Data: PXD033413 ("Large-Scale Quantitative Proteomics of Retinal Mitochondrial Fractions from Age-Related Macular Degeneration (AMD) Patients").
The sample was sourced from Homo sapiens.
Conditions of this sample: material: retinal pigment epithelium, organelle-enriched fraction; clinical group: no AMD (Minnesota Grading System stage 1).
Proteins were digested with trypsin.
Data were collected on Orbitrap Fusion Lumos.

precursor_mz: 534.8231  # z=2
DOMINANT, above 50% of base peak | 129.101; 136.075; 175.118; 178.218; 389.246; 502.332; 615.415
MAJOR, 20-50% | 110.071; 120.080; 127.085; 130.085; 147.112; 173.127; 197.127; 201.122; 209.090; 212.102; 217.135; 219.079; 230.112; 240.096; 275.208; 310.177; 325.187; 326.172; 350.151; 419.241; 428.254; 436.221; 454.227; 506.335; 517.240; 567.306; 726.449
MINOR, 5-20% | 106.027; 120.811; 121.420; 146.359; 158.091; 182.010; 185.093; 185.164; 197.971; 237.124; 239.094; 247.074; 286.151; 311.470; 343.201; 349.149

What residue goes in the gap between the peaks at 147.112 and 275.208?
Taking the difference yields 128.096, in agreement with lysine (K), residue mass 128.095.

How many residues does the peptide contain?
9 residues long.

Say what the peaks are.
129.101 is y1-H2O; 130.085 is y1-NH3; 147.112 is y1; 197.127 is a2; 275.208 is y2; 326.172 is b3; 389.246 is y3; 436.221 is b4-H2O; 454.227 is b4; 502.332 is y4; 567.306 is b5; 615.415 is y5; 726.449 is y6-NH3

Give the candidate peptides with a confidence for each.
[Gln->pyro-Glu]-QLTQLINKK
Certainty: confident
Alternatives: none

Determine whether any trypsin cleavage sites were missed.
1 left uncut: after K8.

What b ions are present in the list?
b3, b4 and b5.

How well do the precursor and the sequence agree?
The theoretical value, m/z 534.8242, yields a relative error of -2.1 ppm.